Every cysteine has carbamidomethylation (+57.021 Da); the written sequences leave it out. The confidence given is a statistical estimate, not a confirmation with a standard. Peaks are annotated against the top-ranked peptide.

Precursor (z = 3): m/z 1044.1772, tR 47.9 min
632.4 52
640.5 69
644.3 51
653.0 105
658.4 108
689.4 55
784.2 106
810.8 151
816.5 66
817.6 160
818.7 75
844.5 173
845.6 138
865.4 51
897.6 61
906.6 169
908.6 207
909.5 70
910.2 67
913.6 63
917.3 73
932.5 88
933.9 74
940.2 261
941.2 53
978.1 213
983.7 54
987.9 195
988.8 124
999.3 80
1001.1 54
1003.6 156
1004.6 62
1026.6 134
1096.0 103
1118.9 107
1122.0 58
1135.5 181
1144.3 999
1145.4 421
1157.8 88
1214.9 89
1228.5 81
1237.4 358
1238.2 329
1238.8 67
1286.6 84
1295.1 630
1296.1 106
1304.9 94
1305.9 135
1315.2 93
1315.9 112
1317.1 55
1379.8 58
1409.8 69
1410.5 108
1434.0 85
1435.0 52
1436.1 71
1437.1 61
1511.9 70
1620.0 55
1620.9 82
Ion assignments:
632.4: y_5
689.4: y_6 +G
817.6: y_7 +K
932.5: y_8 +D
1003.6: y_9 +A
810.8: y_13++
908.6: y_15++ +PV
987.9: y_17++ +GT
1096.0: y_19++ +SE
1144.3: y_20++ +P
1237.4: y_21++ +W
940.2: y_24+++ +TKD
658.4: b_6
844.5: b_7 +W
1511.9: b_14
1286.6: y_11-H2O
640.5: b_6-H2O
1305.9: b_23-H2O++
913.6: a_8
653.0: y_11++ or y_17-H2O+++
1157.8: b_20++ or b_10
818.7: y_7 isotope
1004.6: y_9 isotope
Peptide: SLLTKDWPSEGTPVWEWDADKGEENIK
Confidence: 99%
Alternatives: n/a
Modifications: none
Elemental formula: C141H208N34O47
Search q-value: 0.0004
Source protein: Lactate utilization protein C (lutC, O32259)
Residues: 105-131
Neutral mass: 3129.510 Da

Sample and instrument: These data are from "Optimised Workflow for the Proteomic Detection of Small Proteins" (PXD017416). Taxon: Bacillus subtilis subsp. subtilis str. 168. Protease for the digest: trypsin. The fragmentation method was CID. Expect fragment mass errors of up to 0.5 m/z.